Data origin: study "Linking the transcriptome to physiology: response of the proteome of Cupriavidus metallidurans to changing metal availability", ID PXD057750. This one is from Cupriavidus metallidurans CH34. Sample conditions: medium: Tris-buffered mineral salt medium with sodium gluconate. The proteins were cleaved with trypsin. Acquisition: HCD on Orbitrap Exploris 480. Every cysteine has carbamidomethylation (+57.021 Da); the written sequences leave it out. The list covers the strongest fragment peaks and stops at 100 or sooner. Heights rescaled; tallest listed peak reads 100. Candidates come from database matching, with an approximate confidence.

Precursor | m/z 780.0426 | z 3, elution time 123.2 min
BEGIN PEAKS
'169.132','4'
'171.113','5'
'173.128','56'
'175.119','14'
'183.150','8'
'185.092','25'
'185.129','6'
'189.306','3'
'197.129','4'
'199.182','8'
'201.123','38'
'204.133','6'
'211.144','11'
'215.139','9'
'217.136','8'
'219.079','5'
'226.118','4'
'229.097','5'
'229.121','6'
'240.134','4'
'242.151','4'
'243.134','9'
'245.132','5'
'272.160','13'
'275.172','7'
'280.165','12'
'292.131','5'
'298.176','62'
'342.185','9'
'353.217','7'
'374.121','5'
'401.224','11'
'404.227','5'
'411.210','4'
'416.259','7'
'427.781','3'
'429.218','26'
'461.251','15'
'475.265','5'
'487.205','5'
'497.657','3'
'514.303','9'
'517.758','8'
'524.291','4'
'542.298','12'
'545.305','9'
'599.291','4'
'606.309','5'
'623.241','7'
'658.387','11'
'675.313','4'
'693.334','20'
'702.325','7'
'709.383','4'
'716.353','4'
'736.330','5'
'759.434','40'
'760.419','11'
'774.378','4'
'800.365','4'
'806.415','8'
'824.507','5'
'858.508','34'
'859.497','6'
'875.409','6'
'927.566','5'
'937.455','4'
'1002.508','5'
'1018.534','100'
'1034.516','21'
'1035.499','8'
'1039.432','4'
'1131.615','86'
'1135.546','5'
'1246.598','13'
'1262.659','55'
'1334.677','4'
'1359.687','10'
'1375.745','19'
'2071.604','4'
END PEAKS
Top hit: SLAMVDVAAESETPMISMAASAR [near certain]
Calculated monoisotopic mass: 2337.1015 Da
Error: +1.9 ppm
Bond coverage: 12 of 22
Observed mass: 2337.106 Da
Cleavage: one end was not made by the enzyme
Residues the ladder does not order: S1-L2, M4-V7, A8-E12, A20-A22
Peak identities:
| m/z | ion |
|---|---|
| 173.128 | a2+ |
| 175.119 | y1+ |
| 201.123 | b2+ |
| 242.151 | internal-VAA |
| 272.160 | b3+ |
| 342.185 | internal-PMI |
| 404.227 | y4+ |
| 429.218 | internal-PMIS |
| 475.265 | y5+ |
| 517.758 | y10++ |
| 599.291 | b6-H2O+ |
| 606.309 | y6+ |
| 675.313 | y7-H2O+ |
| 693.334 | y7+ |
| 716.353 | b7+ |
| 774.378 | prec-NH3+++ |
| 806.415 | y8+ |
| 937.455 | y9+ |
| 1034.516 | y10+ |
| 1135.546 | y11+ |
| 1246.598 | y12-H2O+ |